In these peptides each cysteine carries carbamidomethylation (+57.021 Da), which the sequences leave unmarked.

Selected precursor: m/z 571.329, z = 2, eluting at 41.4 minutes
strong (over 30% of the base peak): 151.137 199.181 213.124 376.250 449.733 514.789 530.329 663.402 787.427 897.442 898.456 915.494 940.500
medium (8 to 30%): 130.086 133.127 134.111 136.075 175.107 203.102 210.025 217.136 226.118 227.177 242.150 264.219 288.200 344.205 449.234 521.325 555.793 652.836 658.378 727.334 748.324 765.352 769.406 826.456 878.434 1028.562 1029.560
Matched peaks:
y1	151.137
y2	264.219
y4	521.325
y5	658.378
y6	787.427
y7	915.494
y8	1028.562
y8++	514.789
b2	227.177
b7	878.434
y1-H2O	133.127
y1-NH3	134.111
y6-H2O	769.406
y7-NH3	898.456
y7-H2O++	449.234
y7-NH3++	449.733
a2	199.181
int LQ	242.150
Peptide candidates:
1) ILQEHEQIK(+4) | 99%
PTMs: a SILAC label on K9
Theoretical neutral mass: 1140.6441 Da
Explained intensity: 48%
Bond coverage: 7 of 8
Protein match: Eukaryotic translation initiation factor 3 subunit A (EIF3A, Q14152)
Protein positions: 624-632
Species: Homo sapiens
Precursor neutral mass: 1140.643 Da

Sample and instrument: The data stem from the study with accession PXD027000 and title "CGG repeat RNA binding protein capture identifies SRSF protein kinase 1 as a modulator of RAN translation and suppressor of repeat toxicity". Sample species: Homo sapiens. Sample details: strain: HEK293T; material: cells; extract: FLAG pull-down of PP7-tagged RNA. Proteins were proteolysed with trypsin. The peptide ions were fragmented by HCD; the mass spectrometer was Orbitrap Fusion.